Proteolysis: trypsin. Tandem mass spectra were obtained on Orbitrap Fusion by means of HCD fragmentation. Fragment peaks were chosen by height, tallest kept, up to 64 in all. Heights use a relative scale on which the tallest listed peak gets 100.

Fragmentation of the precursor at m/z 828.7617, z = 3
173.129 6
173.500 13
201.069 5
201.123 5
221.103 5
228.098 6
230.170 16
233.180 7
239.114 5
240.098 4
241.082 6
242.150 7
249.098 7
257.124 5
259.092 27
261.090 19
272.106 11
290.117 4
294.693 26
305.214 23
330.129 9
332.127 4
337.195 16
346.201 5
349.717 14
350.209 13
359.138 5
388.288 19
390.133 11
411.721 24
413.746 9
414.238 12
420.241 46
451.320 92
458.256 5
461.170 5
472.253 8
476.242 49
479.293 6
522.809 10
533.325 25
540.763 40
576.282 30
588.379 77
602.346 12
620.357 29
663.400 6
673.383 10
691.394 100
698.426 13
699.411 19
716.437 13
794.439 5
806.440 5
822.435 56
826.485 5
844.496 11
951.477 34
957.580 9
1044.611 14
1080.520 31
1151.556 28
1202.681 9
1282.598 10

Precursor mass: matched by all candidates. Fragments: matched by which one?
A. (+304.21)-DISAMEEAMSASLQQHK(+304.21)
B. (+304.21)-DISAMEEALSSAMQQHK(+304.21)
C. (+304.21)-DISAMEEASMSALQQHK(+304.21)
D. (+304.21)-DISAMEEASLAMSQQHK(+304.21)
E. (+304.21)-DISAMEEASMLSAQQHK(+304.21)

Answer: A ((+304.21)-DISAMEEAMSASLQQHK(+304.21)).

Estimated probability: 99%
Peak labels:
691.394	b4
451.320	y1
588.379	y2
822.435	b5
420.241	b1
951.477	b6
1080.520	b7
620.357	b3
1151.556	b8
259.092	int. EE
294.693	y2^2
533.325	b2
305.214	tag ion
261.090	int. ME
699.411	y3-17
1044.611	y6
698.426	y3-18
716.437	y3
350.209	y3-17^2
414.238	y4-17^2
602.346	b3-18
844.496	y4
390.133	int. MEE
272.106	int. SAM-18
673.383	b4-18
1282.598	b9
522.809	y6^2
1202.681	y8
957.580	y5
330.129	int. EEA
242.150	int. LQ
241.082	int. EE-18
173.129	int. IS-28
479.293	y5^2
663.400	a4
826.485	y4-18
257.124	int. QQ
201.123	int. IS
461.170	int. AMEE
794.439	a5
290.117	int. SAM
332.127	int. AME